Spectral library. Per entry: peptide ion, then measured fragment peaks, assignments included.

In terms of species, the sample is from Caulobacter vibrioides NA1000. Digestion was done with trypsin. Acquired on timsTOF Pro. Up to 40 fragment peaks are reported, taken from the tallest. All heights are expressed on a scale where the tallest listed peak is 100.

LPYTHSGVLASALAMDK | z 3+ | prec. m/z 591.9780
233.127	11	?
343.197	12	internal-LASA
393.178	32	y(3)
464.218	76	y(4)
471.235	9	?
498.752	9	?
499.225	10	internal-PYTH
546.228	12	?
577.300	67	y(5)
584.316	10	?
586.262	11	internal-PYTHS
617.299	19	?
625.271	12	?
643.282	40	internal-PYTHSG
645.297	20	?
648.336	51	y(6)
714.356	56	?
735.370	98	y(7)
738.362	9	b(7)-H2O
742.351	95	?
756.376	29	b(7)
806.407	91	y(8)
808.396	9	?
827.441	78	a(8)
829.443	9	?
855.435	100	b(8)
919.492	30	y(9)
926.474	40	?
968.509	25	b(9)
1038.548	19	?
1039.559	23	b(10)
1075.568	9	y(11)
1108.574	13	b(11)-H2O
1126.585	10	b(11)
1162.604	9	y(12)
1400.715	17	y(14)
1563.794	23	y(15)
1642.829	13	y(16)-H2O
1660.831	73	y(16)
1675.853	10	?
Reliability: 99%